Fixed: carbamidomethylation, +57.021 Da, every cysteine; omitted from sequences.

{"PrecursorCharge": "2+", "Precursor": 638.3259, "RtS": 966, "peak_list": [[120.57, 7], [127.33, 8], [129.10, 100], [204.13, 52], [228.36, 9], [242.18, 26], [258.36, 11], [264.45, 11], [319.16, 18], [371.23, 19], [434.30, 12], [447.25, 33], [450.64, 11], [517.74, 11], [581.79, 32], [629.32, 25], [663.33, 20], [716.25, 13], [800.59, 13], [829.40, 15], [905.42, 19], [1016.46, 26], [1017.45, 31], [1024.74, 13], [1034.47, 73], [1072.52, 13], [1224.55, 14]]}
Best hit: LKENQTDKDGK - 0.99
PTMs: none | Formula: C52H90N16O21 | Theoretical neutral mass: 1274.6466 Da | Error: -7.4 ppm | Organism: Flavobacterium johnsoniae | Measured neutral mass: 1274.637 Da
Peak assignments: y1-H2O at 129.10, y2 at 204.13, b2 at 242.18, y3 at 319.16, b3 at 371.23, y4 at 447.25, y9++ at 517.74, y10++ at 581.79, precursor-H2O++ at 629.32, y6 at 663.33, b7 at 829.40, y8 at 905.42, y9-H2O at 1016.46, y9-H2O iso1 at 1017.45, y9 at 1034.47, b9 at 1072.52

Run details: The biological material was derived from Flavobacterium johnsoniae UW101. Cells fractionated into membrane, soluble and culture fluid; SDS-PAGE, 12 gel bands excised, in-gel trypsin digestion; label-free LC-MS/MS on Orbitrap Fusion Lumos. Recorded for this sample: strain: UW101; material: soluble fraction; extract: SDS-PAGE gel bands, trypsin digest. The digestion used trypsin. The mass spectrometer was Orbitrap Fusion Lumos.